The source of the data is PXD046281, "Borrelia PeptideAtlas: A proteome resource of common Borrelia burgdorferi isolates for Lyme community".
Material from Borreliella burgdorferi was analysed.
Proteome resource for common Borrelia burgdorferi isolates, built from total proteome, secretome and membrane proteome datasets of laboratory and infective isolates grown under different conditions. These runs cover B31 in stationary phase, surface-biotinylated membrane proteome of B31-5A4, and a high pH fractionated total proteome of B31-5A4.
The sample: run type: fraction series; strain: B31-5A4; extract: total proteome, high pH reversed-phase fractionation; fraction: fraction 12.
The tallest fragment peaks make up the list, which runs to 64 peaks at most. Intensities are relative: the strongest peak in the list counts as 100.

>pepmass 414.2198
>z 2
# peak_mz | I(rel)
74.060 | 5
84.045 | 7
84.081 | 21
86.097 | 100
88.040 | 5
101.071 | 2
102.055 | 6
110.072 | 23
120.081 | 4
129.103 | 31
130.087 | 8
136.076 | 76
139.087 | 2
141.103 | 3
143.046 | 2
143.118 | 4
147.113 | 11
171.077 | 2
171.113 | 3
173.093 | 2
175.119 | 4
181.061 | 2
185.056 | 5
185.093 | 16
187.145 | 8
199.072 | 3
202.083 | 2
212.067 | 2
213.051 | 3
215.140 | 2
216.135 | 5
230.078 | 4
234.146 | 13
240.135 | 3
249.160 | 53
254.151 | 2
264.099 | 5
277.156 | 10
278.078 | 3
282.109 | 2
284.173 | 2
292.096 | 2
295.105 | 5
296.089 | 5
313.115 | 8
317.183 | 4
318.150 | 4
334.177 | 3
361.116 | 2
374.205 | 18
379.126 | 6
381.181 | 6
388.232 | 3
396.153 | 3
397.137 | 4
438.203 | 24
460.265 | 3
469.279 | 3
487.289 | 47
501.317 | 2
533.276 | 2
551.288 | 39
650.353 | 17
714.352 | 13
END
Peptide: LYLGM(+15.99)SK
Estimated confidence: 0.99
Chemical formula: C37H62N8O11S; Calculated mass: 826.4259 Da; Mass error: -1.0 ppm; Observed mass: 826.425 Da; Stretches of unproven order: none
Fragment matches: 147.113 is y1, 234.146 is y2, 381.181 is y3, 438.203 is y4, 551.288 is y5, 714.352 is y6, 277.156 is b2, 129.103 is y1-H2O, 130.087 is y1-NH3, 216.135 is y2-H2O, 317.183 is y3-CH4SO, 374.205 is y4-CH4SO, 487.289 is y5-CH4SO, 533.276 is y5-H2O, 650.353 is y6-CH4SO, 249.160 is a2, 143.118 is internal-LG-CO, 171.113 is internal-LG, 292.096 is internal-GM(+15.99)S, 318.150 is internal-LGM(+15.99), 334.177 is internal-YLG, 84.081 is imm. K-NH3, 86.097 is imm. L/I, 136.076 is imm. Y